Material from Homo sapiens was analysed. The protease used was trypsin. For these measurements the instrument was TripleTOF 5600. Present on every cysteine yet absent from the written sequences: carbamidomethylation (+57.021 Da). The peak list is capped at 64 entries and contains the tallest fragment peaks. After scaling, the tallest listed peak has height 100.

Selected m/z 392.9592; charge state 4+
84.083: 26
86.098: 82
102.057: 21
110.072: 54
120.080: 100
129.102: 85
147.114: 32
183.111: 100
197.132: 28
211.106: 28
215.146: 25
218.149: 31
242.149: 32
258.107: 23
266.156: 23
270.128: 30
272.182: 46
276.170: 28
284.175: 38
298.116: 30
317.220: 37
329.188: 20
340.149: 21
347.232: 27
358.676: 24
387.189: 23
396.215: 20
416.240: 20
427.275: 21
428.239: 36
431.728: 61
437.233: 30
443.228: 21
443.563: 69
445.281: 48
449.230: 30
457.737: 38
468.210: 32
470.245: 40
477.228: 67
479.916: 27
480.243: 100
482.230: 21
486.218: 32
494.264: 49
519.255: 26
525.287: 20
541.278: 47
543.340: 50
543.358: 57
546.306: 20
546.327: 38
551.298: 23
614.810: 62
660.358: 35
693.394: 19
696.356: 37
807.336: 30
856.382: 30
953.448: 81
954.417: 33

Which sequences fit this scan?
IQVFKPCGAFHHK
Estimated probability: 99%

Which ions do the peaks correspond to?
mz,ion
86.098,imm. L/I
110.072,imm. H
120.080,imm. F
129.102,y1-H2O+
147.114,y1+
242.149,b2+
284.175,y2+
428.239,b7-H2O++
437.233,b7++
443.228,y11+++
477.228,y8++
541.278,y9++
614.810,y10++
696.356,y6+
856.382,y7+
953.448,y8+